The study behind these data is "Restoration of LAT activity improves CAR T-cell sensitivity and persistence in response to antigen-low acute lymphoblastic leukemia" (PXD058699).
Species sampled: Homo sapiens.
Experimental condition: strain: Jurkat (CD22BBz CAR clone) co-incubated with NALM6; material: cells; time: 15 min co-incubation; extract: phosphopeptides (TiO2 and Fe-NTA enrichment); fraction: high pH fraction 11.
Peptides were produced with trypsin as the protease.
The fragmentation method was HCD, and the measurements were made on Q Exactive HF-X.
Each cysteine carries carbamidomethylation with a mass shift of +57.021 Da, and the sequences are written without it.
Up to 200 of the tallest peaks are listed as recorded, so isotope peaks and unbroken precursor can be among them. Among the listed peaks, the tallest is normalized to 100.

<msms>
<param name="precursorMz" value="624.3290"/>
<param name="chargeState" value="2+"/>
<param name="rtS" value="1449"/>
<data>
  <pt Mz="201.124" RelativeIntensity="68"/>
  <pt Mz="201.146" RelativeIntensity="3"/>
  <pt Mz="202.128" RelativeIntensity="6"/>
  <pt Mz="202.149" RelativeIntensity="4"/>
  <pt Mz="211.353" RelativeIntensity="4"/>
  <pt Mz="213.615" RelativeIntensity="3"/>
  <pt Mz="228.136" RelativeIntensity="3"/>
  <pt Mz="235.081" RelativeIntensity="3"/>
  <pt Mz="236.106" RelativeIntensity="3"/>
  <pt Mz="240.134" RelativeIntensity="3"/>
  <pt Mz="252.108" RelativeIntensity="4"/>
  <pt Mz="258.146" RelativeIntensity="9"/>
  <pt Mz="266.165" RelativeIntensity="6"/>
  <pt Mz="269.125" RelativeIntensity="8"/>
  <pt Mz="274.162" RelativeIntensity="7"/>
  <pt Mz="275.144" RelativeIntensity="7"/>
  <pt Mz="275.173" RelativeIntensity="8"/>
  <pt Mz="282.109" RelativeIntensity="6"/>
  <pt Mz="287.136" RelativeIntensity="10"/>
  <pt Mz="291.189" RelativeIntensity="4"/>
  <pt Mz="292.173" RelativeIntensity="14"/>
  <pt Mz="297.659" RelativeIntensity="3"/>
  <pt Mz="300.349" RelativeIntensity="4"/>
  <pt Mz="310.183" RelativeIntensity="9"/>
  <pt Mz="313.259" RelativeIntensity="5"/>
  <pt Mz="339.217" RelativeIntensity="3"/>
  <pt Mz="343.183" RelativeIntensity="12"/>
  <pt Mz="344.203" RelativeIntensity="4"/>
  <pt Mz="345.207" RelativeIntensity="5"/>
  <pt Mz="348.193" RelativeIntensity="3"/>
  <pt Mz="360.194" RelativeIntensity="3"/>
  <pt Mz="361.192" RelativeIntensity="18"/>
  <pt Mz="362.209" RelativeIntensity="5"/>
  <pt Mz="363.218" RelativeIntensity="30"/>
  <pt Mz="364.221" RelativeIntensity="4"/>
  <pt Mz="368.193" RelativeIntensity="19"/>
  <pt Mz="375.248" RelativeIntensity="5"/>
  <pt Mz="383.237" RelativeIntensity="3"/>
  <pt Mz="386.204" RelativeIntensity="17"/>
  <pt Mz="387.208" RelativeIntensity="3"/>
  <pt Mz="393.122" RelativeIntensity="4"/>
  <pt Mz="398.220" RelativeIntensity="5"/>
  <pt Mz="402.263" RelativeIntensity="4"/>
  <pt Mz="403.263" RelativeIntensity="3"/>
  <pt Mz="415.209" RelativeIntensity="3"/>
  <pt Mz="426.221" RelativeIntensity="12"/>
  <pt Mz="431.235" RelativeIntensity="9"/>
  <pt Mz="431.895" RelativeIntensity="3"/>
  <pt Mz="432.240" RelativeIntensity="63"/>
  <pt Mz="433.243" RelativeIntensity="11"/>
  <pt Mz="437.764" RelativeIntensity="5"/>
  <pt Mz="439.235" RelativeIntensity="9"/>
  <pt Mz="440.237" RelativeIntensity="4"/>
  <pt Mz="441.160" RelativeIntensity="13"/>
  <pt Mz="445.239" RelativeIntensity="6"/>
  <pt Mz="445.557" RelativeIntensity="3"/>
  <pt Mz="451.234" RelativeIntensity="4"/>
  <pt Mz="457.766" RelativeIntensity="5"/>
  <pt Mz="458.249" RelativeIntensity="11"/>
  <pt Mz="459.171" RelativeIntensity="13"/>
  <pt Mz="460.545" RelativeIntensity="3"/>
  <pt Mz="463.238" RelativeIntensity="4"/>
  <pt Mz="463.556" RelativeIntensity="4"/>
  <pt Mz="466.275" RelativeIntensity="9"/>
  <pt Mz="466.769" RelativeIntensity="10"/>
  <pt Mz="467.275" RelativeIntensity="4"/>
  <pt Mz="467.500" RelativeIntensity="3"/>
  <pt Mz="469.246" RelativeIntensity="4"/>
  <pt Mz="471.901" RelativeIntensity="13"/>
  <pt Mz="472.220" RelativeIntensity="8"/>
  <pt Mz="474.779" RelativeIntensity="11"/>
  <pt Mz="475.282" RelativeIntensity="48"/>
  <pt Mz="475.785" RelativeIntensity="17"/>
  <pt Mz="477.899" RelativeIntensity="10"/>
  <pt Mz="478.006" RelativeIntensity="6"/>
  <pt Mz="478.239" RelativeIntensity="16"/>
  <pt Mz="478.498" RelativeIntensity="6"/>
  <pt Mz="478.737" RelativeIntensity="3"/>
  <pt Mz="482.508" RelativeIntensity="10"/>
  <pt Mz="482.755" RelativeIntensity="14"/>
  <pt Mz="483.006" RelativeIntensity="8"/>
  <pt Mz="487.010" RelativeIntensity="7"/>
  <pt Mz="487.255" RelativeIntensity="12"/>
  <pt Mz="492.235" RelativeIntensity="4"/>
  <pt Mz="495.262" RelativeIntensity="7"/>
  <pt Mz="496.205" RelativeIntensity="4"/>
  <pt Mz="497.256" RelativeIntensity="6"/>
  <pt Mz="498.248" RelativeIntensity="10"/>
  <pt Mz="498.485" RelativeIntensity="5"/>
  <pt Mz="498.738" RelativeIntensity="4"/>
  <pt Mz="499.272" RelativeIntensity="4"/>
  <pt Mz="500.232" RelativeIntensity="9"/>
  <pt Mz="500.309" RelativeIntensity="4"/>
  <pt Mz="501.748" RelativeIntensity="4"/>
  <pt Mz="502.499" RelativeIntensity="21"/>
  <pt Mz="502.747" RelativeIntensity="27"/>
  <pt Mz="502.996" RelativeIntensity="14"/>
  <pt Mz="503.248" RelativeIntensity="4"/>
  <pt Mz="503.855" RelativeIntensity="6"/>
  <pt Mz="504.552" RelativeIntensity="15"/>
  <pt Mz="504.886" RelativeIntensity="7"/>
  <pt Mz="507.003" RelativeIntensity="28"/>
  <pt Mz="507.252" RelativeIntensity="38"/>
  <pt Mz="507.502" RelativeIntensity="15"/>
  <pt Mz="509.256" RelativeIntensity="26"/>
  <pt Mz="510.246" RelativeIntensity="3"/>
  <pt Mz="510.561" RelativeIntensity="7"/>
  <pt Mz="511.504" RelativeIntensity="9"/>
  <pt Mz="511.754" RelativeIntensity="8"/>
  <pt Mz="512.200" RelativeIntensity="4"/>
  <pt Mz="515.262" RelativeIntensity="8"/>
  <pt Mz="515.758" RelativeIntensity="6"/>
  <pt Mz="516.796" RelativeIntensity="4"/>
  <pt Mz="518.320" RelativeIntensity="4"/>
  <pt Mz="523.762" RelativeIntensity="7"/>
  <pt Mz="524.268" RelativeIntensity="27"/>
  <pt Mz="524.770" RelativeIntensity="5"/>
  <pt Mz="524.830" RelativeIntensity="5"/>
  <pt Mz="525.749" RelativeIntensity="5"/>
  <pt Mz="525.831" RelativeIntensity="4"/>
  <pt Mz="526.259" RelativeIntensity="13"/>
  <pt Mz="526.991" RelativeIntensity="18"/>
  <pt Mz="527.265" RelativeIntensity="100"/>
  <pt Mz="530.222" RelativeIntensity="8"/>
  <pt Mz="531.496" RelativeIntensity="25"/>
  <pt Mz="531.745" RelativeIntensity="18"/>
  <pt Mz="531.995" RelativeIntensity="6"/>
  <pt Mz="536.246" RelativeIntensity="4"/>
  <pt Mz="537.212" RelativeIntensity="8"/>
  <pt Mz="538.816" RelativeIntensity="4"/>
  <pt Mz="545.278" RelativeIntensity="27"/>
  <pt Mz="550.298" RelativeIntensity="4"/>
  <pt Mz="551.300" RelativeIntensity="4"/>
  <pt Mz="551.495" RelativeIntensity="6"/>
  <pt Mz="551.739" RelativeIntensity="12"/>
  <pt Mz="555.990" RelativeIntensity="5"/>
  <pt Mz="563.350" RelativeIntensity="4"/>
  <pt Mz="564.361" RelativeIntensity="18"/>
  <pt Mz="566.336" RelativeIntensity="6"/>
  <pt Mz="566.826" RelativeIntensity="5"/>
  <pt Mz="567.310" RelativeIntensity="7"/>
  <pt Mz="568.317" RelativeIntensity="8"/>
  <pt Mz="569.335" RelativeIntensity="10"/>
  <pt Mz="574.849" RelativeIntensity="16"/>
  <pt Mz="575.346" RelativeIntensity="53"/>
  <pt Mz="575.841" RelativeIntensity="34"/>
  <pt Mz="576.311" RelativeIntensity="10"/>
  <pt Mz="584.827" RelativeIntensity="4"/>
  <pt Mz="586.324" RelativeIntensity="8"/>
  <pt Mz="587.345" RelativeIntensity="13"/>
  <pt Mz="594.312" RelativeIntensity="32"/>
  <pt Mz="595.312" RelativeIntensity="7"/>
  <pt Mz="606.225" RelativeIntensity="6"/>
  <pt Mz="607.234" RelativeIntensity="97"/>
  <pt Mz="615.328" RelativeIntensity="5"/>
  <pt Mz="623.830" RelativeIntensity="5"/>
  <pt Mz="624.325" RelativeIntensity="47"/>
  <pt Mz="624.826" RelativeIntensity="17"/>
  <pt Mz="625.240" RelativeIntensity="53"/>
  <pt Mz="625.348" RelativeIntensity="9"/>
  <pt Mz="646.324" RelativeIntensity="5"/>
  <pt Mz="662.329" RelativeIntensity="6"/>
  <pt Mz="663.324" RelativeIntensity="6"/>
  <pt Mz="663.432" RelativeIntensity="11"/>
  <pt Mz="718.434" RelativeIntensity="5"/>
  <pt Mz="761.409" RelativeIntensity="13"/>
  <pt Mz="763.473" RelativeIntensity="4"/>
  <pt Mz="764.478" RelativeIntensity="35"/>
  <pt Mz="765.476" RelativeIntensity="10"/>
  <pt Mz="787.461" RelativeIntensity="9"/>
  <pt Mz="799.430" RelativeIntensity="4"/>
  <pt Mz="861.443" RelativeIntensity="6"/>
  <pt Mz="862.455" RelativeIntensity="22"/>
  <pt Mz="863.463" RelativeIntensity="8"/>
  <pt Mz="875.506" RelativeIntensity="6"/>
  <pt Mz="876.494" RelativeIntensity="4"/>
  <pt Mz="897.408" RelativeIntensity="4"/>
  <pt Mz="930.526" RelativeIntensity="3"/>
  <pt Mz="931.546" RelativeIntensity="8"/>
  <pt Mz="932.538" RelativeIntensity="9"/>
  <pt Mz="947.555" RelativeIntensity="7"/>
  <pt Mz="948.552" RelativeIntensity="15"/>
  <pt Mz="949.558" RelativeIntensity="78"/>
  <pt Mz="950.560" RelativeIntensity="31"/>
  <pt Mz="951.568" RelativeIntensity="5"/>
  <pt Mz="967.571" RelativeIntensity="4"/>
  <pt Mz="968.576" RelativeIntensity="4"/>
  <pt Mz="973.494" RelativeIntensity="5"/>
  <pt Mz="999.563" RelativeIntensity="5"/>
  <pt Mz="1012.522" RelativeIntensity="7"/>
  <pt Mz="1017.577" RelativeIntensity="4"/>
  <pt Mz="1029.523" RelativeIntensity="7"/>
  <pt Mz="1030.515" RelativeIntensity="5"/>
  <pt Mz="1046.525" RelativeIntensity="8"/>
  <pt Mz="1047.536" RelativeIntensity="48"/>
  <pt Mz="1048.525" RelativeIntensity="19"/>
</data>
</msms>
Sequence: TVGQTVK[Label:2H(4)]S[Phospho]PDK[Label:2H(4)], very high
PTMs: a SILAC label on K7, phosphorylation on S8 and a SILAC label on K11; Chemical formula: C49H79[2H]8N14O21P; Precursor mass error: +2.0 ppm; Backbone bonds with an ion: 8 of 10; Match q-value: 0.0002; Protein: KATNB1-like protein 1 (KATNBL1, Q9H079); Observed mass: 1246.643 Da; Residues whose order the peaks leave open: T1-V2, D10-K11
Peak identities: y2 at 266.165; y3 at 363.218; y4 at 530.222; y5 at 662.329; y6 at 761.409; y7 at 862.455; y9 at 1047.536; y9^2+ at 524.268; b2 at 201.124; b3 at 258.146; b4 at 386.204; b5 at 487.255; b6 at 586.324; b7 at 718.434; y3-H2O at 345.207; y4-H3PO4 at 432.240; y4-H2O at 512.200; y5-H3PO4 at 564.361; y6-H3PO4 at 663.432; y7-H3PO4 at 764.478; y8-NH3 at 973.494; y9-H3PO4 at 949.558; y9-H2O at 1029.523; y9-H3PO4^2+ at 475.282; y9-H2O^2+ at 515.262; y9-NH3^2+ at 515.758; b3-H2O at 240.134; b4-H2O at 368.193; b5-H2O at 469.246; b6-H2O at 568.317; b8-H3PO4 at 787.461; b10-H3PO4 at 999.563; p-H3PO4^2+ at 575.346; p-H2O^2+ at 615.328; internal GQT-H2O at 269.125; internal GQT at 287.136; b2 M+1 at 202.128; y3 M+1 at 364.221; b4 M+1 at 387.208; y4-H3PO4 M+1 at 433.243; y9-H3PO4^2+ M+1 at 475.785; y9^2+ M+1 at 524.770; y7-H3PO4 M+1 at 765.476; y7 M+1 at 863.463; y9-H3PO4 M+1 at 950.560; y9-H3PO4 M+2 at 951.568